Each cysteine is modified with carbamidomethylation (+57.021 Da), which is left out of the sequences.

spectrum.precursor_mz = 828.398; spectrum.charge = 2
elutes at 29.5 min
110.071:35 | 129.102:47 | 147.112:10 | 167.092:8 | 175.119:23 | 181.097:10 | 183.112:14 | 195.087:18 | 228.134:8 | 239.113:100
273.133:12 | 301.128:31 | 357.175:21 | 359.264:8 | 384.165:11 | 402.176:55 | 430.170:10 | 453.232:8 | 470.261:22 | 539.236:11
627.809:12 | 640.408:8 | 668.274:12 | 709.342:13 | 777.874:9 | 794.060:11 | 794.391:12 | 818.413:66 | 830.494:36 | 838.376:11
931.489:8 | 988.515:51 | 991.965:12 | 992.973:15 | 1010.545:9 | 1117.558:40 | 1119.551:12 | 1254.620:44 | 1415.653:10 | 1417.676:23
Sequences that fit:
* THYHEGLPTTWGTR (99%)
Intensity explained: 66%
Protein: Multifunctional procollagen lysine hydroxylase and glycosyltransferase LH3 (PLOD3, O60568)
Position in protein: 716-729
Protein's organism: Homo sapiens
Precursor neutral mass: 1654.781 Da
Stretches of unproven order: P8-T13
Peaks accounted for:
- 110.071: Imm-H
- 175.119: y1
- 239.113: b2
- 273.133: HY-CO internal
- 301.128: HY internal
- 384.165: b3-H2O
- 402.176: b3
- 430.170: YHE internal
- 539.236: b4
- 627.809: y11++
- 668.274: b5
- 709.342: y12++
- 777.874: y13++
- 818.413: y7
- 838.376: b7
- 931.489: y8
- 988.515: y9
- 1117.558: y10
- 1254.620: y11
- 1417.676: y12

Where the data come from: Source species: Homo sapiens. Peptides were fragmented with HCD.